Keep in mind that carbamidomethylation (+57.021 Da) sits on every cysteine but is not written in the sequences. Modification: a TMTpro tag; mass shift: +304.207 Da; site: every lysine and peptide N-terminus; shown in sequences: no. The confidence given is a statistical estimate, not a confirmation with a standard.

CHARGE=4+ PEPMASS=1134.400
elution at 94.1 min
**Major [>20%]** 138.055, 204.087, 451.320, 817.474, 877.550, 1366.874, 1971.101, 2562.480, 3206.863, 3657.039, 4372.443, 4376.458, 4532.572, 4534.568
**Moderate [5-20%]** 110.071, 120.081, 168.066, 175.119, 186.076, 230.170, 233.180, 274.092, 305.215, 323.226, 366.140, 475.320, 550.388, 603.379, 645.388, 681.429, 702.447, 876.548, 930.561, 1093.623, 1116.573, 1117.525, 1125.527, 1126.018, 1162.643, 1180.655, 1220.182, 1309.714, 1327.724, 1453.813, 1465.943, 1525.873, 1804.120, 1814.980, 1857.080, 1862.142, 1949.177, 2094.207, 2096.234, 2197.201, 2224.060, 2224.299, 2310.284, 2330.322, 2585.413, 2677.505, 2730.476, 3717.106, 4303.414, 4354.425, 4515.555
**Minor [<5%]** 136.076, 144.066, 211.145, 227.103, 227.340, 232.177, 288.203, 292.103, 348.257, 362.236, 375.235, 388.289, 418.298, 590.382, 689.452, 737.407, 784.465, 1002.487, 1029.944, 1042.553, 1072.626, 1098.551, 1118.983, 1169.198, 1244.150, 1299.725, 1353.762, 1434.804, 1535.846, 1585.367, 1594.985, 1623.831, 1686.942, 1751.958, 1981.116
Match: GIQVDIYSFPKDPEIQFSGPLEVGKPVMVK (confidence 99%)
Formula: C186[13C]28H341N39[15N]8O56S | Theoretical neutral mass: 4533.5703 Da | Intensity explained: 34% | Backbone bonds with an ion: 23 of 29 | From protein: Vascular cell adhesion protein 1 (Vcam1, P29534) | Protein positions: 107-136 | Precursor neutral mass: 4533.571 Da
Matched peaks: 451.32 [y1 +K], 550.39 [y2 +V], 681.43 [y3 +M], 877.55 [y5 +PV], 1366.87 [y7 +GK], 1465.94 [y8 +V], 1594.99 [y9 +E], 1862.14 [y12 +GPL], 1949.18 [y13 +S], 2096.23 [y14 +F], 2224.30 [y15 +Q], 1169.20 [y16^2 +I], 1118.98 [y22^3], 362.24 [b1 +G], 475.32 [b2 +I], 603.38 [b3 +Q], 702.45 [b4 +V], 817.47 [b5 +D], 930.56 [b6 +I], 1093.62 [b7 +Y], 1180.66 [b8 +S], 1327.72 [b9 +F], 1857.08 [b11 +PK], 1220.18 [b16^2], 2730.48 [b19 +FSG], 1162.64 [b8-18], 1309.71 [b9-18], 1299.73 [a9], 4534.57 [precursor], 645.39 [int PKD], 120.08 [F immonium], 136.08 [Y immonium], 305.22 [cleaved tag]

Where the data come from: Organism(s): Rattus norvegicus. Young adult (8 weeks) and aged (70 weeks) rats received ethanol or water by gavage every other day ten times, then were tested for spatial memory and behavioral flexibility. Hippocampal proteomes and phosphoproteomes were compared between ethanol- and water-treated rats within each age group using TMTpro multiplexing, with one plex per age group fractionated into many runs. Recorded for this sample: material: hippocampus; time: young adult (8 weeks old at start); tmt mix: ethanol gavage and water gavage rats; fraction: 12. Protease: trypsin. Spectra were acquired on Q Exactive HF.